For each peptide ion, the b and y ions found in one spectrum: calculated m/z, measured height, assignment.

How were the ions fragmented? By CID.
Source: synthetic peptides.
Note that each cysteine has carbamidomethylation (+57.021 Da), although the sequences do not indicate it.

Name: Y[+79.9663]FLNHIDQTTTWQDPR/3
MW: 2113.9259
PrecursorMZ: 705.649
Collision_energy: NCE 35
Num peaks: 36
272.172 999 y2
351.172 30 y5^2+
387.199 150 y3
391.105 20 b2
401.696 60 y6^2+
452.220 70 y7^2+
492.205 40 b7^2+
502.743 50 y8^2+
504.189 40 b3
515.257 370 y4
556.234 110 b8^2+
566.773 30 y9^2+
606.758 170 b9^2+
618.232 40 b4
624.286 10 y10^2+
657.282 320 b10^2+
680.828 80 y11^2+
701.337 20 y5
749.358 20 y12^2+
755.291 20 b5
800.845 150 b12^2+
802.384 529 y6
806.379 30 y13^2+
862.921 50 y14^2+
864.875 470 b13^2+
868.375 40 b6
903.432 180 y7
922.388 899 b14^2+
970.914 20 b15^2+
983.402 80 b7
1004.480 40 y8
1111.461 50 b8
1132.538 10 y9
1212.509 40 b9
1313.556 20 b10
1414.604 30 b11

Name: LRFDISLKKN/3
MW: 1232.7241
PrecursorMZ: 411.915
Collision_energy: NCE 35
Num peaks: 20
133.061 20 y1
251.671 20 y4^2+
261.156 30 y2
266.648 50 b4^2+
270.192 20 b2
295.187 130 y5^2+
323.190 20 b5^2+
351.729 869 y6^2+
366.706 60 b6^2+
389.251 70 y3
482.777 10 y8^2+
502.335 120 y4
532.288 999 b4
551.343 60 b9^2+
560.827 370 y9^2+
589.367 150 y5
645.372 120 b5
732.404 30 b6
845.488 20 b7
973.583 20 b8

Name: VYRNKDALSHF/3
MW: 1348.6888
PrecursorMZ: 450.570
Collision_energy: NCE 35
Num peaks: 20
166.086 186 y1
263.139 46 b2
303.145 116 y2
331.193 186 b5^2+
345.166 46 y6^2+
388.706 767 b6^2+
390.177 256 y3
409.214 186 y7^2+
419.240 70 b3
424.225 163 b7^2+
480.767 70 b8^2+
503.261 349 y4
524.283 93 b9^2+
533.283 70 b4
544.286 186 y9^2+
574.298 441 y5
592.812 999 b10^2+
625.817 511 y10^2+
661.378 116 b5
689.325 256 y6

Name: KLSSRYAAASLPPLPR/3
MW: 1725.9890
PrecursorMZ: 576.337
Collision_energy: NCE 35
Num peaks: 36
175.119 30 y1
241.658 30 y4^2+
242.186 30 b2
272.172 80 y2
290.184 679 y5^2+
346.726 30 y6^2+
385.256 50 y3
390.242 20 y7^2+
403.730 50 b7^2+
416.250 20 b4
425.761 50 y8^2+
439.248 90 b8^2+
461.279 40 y9^2+
474.767 290 b9^2+
482.309 509 y4
496.798 40 y10^2+
518.283 310 b10^2+
579.361 40 y5
623.351 120 b12^2+
656.380 10 y12^2+
671.878 30 b13^2+
692.445 100 y6
699.896 20 y13^2+
728.420 30 b14^2+
735.415 30 b6
743.412 639 y14^2+
776.946 30 b15^2+
779.477 130 y7
799.954 999 y15^2+
806.452 40 b7
850.515 40 y8
877.489 50 b8
921.552 20 y9
948.526 60 b9
1035.558 40 b10
1148.642 220 b11

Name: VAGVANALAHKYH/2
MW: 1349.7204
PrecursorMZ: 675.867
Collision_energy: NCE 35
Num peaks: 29
228.134 180 b3
319.140 430 y2
327.203 120 b4
384.711 10 y6^2+
398.240 100 b5
420.230 20 y7^2+
447.235 400 y3
452.754 20 b10^2+
477.251 60 y8^2+
512.283 260 b6
516.801 60 b11^2+
562.304 190 y10^2+
583.320 160 b7
584.294 769 y4
590.815 999 y11^2+
598.333 390 b12^2+
626.333 490 y12^2+
655.331 799 y5
696.404 80 b8
767.441 140 b9
768.415 579 y6
839.452 400 y7
904.500 500 b10
953.495 609 y8
1024.532 809 y9
1032.595 639 b11
1123.601 20 y10
1180.622 110 y11
1195.658 789 b12

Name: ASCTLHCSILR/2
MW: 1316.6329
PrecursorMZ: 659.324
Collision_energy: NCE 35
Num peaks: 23
288.203 50 y2
319.107 10 b3
393.208 60 y6^2+
401.287 40 y3
420.155 30 b4
449.750 30 y7^2+
488.319 190 y4
500.274 60 y8^2+
515.726 90 b9^2+
533.239 40 b5
572.268 30 b10^2+
580.289 430 y9^2+
623.805 260 y10^2+
648.350 509 y5
670.298 140 b6
785.409 999 y6
830.328 100 b7
898.493 310 y7
917.360 30 b8
999.540 190 y8
1030.444 70 b9
1143.529 130 b10
1159.571 30 y9